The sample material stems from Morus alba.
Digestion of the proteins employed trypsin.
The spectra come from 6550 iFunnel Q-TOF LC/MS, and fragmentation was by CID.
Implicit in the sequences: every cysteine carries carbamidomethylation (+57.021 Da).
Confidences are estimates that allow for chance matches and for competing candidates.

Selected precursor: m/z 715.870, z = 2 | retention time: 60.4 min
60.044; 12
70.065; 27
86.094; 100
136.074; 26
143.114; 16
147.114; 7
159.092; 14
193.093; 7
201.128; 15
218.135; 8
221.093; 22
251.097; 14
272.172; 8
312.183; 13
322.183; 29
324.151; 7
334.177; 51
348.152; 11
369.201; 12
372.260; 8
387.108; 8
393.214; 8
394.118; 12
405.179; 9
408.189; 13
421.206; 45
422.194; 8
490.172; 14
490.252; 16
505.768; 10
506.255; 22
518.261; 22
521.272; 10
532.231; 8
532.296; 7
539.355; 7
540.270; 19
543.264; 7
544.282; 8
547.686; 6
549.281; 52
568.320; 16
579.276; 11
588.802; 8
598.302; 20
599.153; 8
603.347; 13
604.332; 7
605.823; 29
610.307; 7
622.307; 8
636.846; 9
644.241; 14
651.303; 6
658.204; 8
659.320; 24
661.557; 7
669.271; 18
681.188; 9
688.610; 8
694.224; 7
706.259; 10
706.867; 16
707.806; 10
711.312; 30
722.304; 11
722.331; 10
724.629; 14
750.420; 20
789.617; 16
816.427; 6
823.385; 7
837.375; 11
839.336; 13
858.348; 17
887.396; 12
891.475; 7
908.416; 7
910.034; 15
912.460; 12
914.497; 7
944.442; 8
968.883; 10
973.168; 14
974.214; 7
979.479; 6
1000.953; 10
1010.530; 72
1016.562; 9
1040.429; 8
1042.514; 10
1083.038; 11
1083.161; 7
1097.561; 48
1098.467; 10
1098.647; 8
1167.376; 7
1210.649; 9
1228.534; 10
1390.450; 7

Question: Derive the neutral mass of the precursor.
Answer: 1429.725 Da = 2 × (m/z − 1.00728).

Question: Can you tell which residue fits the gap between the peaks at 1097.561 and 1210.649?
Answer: Peak-to-peak difference 113.088; matches leucine or isoleucine (L/I), residue mass 113.084.

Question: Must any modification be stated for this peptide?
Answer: No, none.

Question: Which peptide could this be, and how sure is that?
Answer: {"GYISPYFITNQK": "near certain"}

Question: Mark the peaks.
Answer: 60.044 is imm. S, 70.065 is imm. P, 86.094 is imm. L/I, 136.074 is imm. Y, 147.114 is y(1), 193.093 is a(2), 221.093 is b(2), 334.177 is b(3), 348.152 is internal SPY, 393.214 is a(4), 408.189 is internal PYF, 421.206 is b(4), 490.252 is y(4), 505.768 is y(8)++, 518.261 is b(5), 521.272 is internal PYFI, 540.270 is y(9)-H2O++, 549.281 is y(9)++, 603.347 is y(5), 605.823 is y(10)++, 706.867 is precursor-H2O++, 750.420 is y(6), 1010.530 is y(8), 1042.514 is b(9), 1097.561 is y(9), 1210.649 is y(10)

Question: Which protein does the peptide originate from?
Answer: Chaperonin CPN60-2 (L484_026878, W9RE69, Morus notabilis), residues 229 to 240.

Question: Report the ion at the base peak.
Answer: It is imm. L/I at m/z 86.094: the immonium ion of leucine or isoleucine.